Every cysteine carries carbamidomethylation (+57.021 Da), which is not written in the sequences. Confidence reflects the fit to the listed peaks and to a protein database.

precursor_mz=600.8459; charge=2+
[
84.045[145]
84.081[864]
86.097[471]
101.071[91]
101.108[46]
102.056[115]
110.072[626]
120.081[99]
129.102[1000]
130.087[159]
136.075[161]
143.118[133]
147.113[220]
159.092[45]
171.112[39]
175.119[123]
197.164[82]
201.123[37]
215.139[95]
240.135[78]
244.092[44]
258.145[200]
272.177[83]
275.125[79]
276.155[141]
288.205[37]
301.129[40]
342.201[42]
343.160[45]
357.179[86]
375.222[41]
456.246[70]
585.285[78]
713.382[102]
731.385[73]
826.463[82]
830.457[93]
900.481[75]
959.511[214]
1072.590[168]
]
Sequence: KLEVNELVEK
Conf.: near certain
Modified residues: none
Theoretical neutral mass: 1199.6762 Da
Error: +0.9 ppm
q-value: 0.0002
Measured neutral mass: 1199.677 Da
Matched peaks: 84.045 = immonium E-H2O, 84.081 = immonium K-NH3, 86.097 = immonium L/I, 101.108 = a1, 102.056 = immonium E, 129.102 = y1-H2O, 130.087 = y1-NH3, 147.113 = y1, 258.145 = y2-H2O, 276.155 = y2, 342.201 = int. LEV, 343.160 = int. EVN, 357.179 = int. NEL, 375.222 = y3, 456.246 = int. LEVN, 713.382 = b6, 731.385 = y6, 826.463 = b7, 830.457 = y7, 959.511 = y8, 1072.590 = y9

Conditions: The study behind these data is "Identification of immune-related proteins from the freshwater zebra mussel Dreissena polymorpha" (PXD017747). Organism of origin: Dreissena polymorpha. The digest was prepared with trypsin. The data come from Q Exactive HF.